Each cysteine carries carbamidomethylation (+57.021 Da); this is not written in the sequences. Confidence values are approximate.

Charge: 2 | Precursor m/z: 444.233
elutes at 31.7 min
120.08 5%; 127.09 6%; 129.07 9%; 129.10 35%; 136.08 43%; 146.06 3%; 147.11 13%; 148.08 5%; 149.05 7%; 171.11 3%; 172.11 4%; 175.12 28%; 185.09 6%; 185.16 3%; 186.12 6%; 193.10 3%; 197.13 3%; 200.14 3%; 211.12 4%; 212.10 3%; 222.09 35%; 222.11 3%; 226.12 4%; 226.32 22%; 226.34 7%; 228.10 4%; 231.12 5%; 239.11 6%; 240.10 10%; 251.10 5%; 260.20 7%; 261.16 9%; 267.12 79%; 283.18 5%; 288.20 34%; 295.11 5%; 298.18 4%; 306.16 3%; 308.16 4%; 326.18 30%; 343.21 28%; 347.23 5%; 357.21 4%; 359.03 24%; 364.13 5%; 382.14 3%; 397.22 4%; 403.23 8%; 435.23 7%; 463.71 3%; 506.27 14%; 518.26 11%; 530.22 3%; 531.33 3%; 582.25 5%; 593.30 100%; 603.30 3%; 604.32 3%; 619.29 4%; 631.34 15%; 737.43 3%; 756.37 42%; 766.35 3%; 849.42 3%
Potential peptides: {"QQLDDLR": "very high, 99%"}
Mods: none
Backbone bonds with an ion: 5 of 6
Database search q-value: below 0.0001
Observed mass: 886.451 Da
Order not fixed by the main ion series: none
Fragment matches:
120.08 5% = unknown; 127.09 6% = unknown; 129.07 9% = unknown; 129.10 35% = unknown; 136.08 43% = unknown; 146.06 3% = unknown; 147.11 13% = unknown; 148.08 5% = unknown; 149.05 7% = unknown; 171.11 3% = unknown; 172.11 4% = unknown; 175.12 28% = y1; 185.09 6% = unknown; 185.16 3% = unknown; 186.12 6% = unknown; 193.10 3% = unknown; 197.13 3% = unknown; 200.14 3% = unknown; 211.12 4% = unknown; 212.10 3% = unknown; 222.09 35% = unknown; 222.11 3% = unknown; 226.12 4% = unknown; 226.32 22% = unknown; 226.34 7% = unknown; 228.10 4% = unknown; 231.12 5% = unknown; 239.11 6% = b2-H2O; 240.10 10% = b2-NH3; 251.10 5% = unknown; 260.20 7% = unknown; 261.16 9% = unknown; 267.12 79% = unknown; 283.18 5% = unknown; 288.20 34% = y2; 295.11 5% = unknown; 298.18 4% = unknown; 306.16 3% = unknown; 308.16 4% = unknown; 326.18 30% = unknown; 343.21 28% = unknown; 347.23 5% = unknown; 357.21 4% = unknown; 359.03 24% = unknown; 364.13 5% = unknown; 382.14 3% = unknown; 397.22 4% = unknown; 403.23 8% = y3; 435.23 7% = parent-H2O++; 463.71 3% = unknown; 506.27 14% = unknown; 518.26 11% = y4; 530.22 3% = unknown; 531.33 3% = unknown; 582.25 5% = b5-H2O; 593.30 100% = unknown; 603.30 3% = unknown; 604.32 3% = unknown; 619.29 4% = unknown; 631.34 15% = y5; 737.43 3% = unknown; 756.37 42% = unknown; 766.35 3% = unknown; 849.42 3% = unknown

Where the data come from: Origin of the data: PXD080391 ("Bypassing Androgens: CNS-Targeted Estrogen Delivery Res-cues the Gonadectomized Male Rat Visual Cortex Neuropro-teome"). Organism(s): Rattus norvegicus. Recorded for this sample: strain: Brown Norway; material: visual cortex; treatment: orchiectomy. The enzyme used for digestion was trypsin. What were the spectra measured on? Orbitrap Exploris 480.